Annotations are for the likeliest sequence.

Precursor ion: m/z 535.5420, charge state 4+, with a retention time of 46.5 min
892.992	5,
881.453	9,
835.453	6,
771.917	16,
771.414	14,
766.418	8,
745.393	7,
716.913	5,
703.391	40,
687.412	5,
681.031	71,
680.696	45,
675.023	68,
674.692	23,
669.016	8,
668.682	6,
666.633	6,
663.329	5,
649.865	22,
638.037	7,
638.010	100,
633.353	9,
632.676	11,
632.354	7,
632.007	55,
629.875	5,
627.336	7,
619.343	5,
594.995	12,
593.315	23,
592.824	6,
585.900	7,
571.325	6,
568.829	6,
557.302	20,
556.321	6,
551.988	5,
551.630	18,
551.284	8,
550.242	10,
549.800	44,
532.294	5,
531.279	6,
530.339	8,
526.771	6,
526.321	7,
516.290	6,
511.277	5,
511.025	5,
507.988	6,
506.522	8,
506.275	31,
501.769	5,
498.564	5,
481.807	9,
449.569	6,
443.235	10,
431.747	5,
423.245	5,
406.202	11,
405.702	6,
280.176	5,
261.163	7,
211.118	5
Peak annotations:
mz,ion
549.800,y9++
593.315,y10++
649.865,y11++
771.414,y13++
835.453,y14++
557.302,y14+++
594.995,y15+++
638.010,y16+++
680.696,y17+++
531.279,precursor-NH3++++
681.031,y17+++ 13C
771.917,y13++ 13C
Ranked matches:
1. VQELQDKLSPLAQ[+0.9840]ELRDR (0.75)
Precursor neutral mass: 2138.139 Da

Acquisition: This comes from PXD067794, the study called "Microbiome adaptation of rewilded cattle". Sample from Bos taurus. Conditions of this sample: material: feces; setting: rewilded free-ranging herd, forest and coastal foraging; extract: microbial cell protein, in-gel tryptic digest. The sample was digested using trypsin. Instrument used: timsTOF Pro.